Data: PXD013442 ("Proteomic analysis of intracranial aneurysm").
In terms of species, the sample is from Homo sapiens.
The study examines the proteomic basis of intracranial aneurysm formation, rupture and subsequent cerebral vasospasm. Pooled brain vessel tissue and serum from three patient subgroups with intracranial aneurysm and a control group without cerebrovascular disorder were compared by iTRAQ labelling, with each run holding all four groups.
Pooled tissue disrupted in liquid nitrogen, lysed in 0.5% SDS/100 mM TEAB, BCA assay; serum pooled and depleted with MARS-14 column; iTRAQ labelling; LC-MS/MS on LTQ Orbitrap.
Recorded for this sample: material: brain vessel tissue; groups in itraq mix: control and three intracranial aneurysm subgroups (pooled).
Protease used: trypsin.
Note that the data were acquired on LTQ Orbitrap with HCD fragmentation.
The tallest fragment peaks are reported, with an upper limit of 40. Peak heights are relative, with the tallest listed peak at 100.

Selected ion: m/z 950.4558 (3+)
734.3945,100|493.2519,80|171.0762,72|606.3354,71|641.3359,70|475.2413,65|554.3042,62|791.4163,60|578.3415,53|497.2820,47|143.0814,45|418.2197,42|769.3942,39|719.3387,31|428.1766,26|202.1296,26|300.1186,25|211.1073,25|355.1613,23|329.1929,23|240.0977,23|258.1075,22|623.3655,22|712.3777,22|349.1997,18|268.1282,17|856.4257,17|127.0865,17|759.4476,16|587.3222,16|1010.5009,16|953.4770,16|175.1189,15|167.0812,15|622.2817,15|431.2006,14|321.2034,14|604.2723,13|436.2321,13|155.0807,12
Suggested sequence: (itraq4)-GFSGLQGPP(ox)GPP(ox)GSP(ox)GEQGPSGASGPAGPR - 60%; something unlisted - 40%
Precursor neutral mass: 2848.346 Da
Fragment ions: 127.0865 (internal GP-CO); 143.0814 (internal P(ox)G-CO); 155.0807 (internal GP); 171.0762 (internal P(ox)G); 175.1189 (y1); 202.1296 (b1); 211.1073 (internal PP(ox)); 240.0977 (internal EQ-H2O); 258.1075 (internal EQ); 268.1282 (internal GPP(ox)); 300.1186 (internal P(ox)GE); 321.2034 (a2); 329.1929 (y3); 349.1997 (b2); 355.1613 (internal PP(ox)GS); 418.2197 (b3-H2O); 428.1766 (internal P(ox)GEQ); 436.2321 (b3); 475.2413 (b4-H2O); 493.2519 (b4); 497.2820 (y5); 554.3042 (y6); 578.3415 (a5); 606.3354 (b5); 641.3359 (y7); 712.3777 (y8); 719.3387 (y16++); 734.3945 (b6); 769.3942 (y9); 791.4163 (b7); 856.4257 (y10); 953.4770 (y11); 1010.5009 (y12)